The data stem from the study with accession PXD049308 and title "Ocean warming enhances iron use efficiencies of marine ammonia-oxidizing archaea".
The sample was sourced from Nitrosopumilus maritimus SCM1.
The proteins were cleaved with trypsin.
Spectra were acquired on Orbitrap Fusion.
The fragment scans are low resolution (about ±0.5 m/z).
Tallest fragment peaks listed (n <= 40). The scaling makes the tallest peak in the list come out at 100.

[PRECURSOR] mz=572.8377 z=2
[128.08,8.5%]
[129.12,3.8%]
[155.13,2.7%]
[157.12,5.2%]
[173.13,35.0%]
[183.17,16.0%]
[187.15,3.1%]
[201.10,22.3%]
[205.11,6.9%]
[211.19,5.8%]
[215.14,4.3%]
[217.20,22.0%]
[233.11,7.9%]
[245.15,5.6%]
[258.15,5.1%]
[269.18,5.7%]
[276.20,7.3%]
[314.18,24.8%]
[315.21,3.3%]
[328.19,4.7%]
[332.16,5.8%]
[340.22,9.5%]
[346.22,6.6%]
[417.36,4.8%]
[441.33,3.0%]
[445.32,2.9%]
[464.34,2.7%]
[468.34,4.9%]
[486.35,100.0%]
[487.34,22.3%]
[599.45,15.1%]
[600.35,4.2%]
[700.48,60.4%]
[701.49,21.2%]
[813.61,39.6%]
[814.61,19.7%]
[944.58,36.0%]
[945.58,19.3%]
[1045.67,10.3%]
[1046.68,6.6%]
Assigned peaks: y2 at 276.20, y4 at 486.35, y5 at 599.45, y6 at 700.48, y7 at 813.61, y8 at 944.58, y9 at 1045.67, b2 at 201.10, b3 at 332.16, b4 at 445.32, y2-H2O at 258.15, y4-H2O at 468.34, b2-H2O at 183.17, b3-H2O at 314.18, a2 at 173.13, a4 at 417.36, y4 M+1 at 487.34, y5 M+1 at 600.35, y6 M+1 at 701.49, y7 M+1 at 814.61, y8 M+1 at 945.58, y9 M+1 at 1046.68
Match: VTMITIPLEK
Conf.: 0.99
Modifications: none | Chemical formula: C52H93N11O15S | Explained intensity: 81% | Bond coverage: 7 of 9 | From protein: Roadblock/LAMTOR2 domain-containing protein (Nmar_1350, A9A2K7) | Location: 81-90 | Organism: Nitrosopumilus maritimus